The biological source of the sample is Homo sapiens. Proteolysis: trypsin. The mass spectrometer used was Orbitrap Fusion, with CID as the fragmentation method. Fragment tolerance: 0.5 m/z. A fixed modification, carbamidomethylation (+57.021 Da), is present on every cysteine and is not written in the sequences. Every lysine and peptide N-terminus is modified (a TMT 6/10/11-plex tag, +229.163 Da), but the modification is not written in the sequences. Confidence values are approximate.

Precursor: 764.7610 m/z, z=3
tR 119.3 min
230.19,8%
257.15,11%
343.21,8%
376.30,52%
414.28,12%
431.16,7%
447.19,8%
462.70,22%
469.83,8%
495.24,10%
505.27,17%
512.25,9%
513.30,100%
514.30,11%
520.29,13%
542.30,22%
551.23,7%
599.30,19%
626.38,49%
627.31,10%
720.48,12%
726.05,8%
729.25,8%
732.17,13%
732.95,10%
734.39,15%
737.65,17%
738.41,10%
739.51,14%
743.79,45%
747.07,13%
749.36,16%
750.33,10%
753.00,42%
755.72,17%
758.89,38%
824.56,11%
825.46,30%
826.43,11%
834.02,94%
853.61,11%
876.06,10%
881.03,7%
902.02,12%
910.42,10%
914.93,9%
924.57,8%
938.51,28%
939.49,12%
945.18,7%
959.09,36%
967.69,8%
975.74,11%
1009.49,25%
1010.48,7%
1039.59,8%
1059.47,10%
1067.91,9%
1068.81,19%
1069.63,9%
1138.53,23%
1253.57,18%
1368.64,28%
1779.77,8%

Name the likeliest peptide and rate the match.
LAQGPELAEDDANLLHK [99%]

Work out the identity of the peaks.
257.15 (y2^2+), 343.21 (b1), 376.30 (y1), 414.28 (b2), 462.70 (y6^2+), 469.83 (b7^2+), 495.24 (y2-H2O), 505.27 (b8^2+), 513.30 (y2), 520.29 (y7^2+), 542.30 (b3), 599.30 (b4), 626.38 (y3), 720.48 (b12^2+), 734.39 (y11^2+), 739.51 (y4), 758.89 (precursor-H2O^3+), 825.46 (b6), 826.43 (b6 M+1), 834.02 (b14^2+), 853.61 (y5), 876.06 (y14^2+), 924.57 (y6), 938.51 (b7), 939.49 (b7 M+1), 959.09 (b16^2+), 975.74 (y16^2+), 1009.49 (b8), 1010.48 (b8 M+1), 1039.59 (y7), 1138.53 (b9), 1253.57 (b10), 1368.64 (b11), 1779.77 (b15)

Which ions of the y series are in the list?
y1, y2, y3, y4, y5, y6, y7, y11, y14 and y16.

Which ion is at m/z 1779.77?
The peak at m/z 1779.77 is assigned to b15, which represents the first 15 residues (LAQGPELAEDDANLL), charge 1+.